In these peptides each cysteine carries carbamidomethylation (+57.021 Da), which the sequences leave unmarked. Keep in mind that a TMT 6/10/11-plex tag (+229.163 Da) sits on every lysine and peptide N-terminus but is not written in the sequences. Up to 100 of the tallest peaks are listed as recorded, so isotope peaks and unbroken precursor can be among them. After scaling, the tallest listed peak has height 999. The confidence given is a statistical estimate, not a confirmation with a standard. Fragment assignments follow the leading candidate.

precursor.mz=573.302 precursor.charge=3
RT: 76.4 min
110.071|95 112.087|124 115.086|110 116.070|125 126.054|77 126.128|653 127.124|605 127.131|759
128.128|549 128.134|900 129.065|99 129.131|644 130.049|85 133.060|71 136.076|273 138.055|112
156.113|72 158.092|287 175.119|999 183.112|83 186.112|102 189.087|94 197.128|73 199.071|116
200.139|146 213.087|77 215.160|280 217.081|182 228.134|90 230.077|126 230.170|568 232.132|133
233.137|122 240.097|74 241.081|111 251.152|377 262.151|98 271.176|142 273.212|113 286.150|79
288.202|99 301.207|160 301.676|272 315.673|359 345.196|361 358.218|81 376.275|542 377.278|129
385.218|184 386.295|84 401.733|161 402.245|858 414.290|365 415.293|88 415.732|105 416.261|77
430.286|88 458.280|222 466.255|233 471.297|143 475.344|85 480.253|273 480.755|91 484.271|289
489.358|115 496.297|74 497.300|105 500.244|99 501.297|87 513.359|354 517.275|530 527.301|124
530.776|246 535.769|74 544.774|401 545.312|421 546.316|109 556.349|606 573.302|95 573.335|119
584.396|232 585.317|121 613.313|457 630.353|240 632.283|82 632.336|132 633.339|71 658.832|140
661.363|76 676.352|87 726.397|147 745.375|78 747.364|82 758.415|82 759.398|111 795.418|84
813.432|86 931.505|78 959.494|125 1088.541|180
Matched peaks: [(175.12, "y1+ +R"), (288.20, "y2+ +L"), (402.25, "y3+ +N"), (517.28, "y4+ +N[+0.9840]"), (630.35, "y5+ +I"), (759.40, "y6+ +E"), (501.30, "b2+ +RD"), (251.15, "b2++"), (315.67, "b3++ +E"), (415.73, "b5++ +LS"), (959.49, "b6+ +E"), (480.25, "b6++"), (1088.54, "b7+ +E"), (544.77, "b7++"), (658.83, "b9++ +IN[+0.9840]"), (158.09, "y1-NH3+"), (271.18, "y2-NH3+"), (385.22, "y3-NH3+"), (500.24, "y4-NH3+"), (484.27, "b2-NH3+"), (613.31, "b3-NH3+"), (726.40, "b4-NH3+"), (813.43, "b5-NH3+"), (535.77, "b7-H2O++"), (931.51, "a6+"), (573.30, "precursor+++"), (112.09, "imm. R-NH3"), (230.17, "intact tag"), (126.13, "reporter ion"), (127.12, "reporter ion"), (127.13, "reporter ion"), (128.13, "reporter ion"), (128.13, "reporter ion"), (129.13, "reporter ion"), (480.76, "b6++ 13C")]
Candidates, best first:
1) RDELSEEIN[+0.9840]NLR: 0.98
Modifications: deamidation on N9; Chemical formula: C68[13C]4H121N20[15N]O27; Calculated monoisotopic mass: 1716.8845 Da; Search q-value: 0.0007; Source protein: Retrotransposon-derived protein PEG10 (PEG10, Q86TG7); Residues: 6-17; Organism: Homo sapiens; Residues whose order the peaks leave open: R1-D2, L4-S5

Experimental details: The sample derives from Homo sapiens. Recorded for this sample: strain: KKU-055; material: biliary tract cancer cells; extract: whole proteome. The digestion used trypsin. MS used: Q Exactive.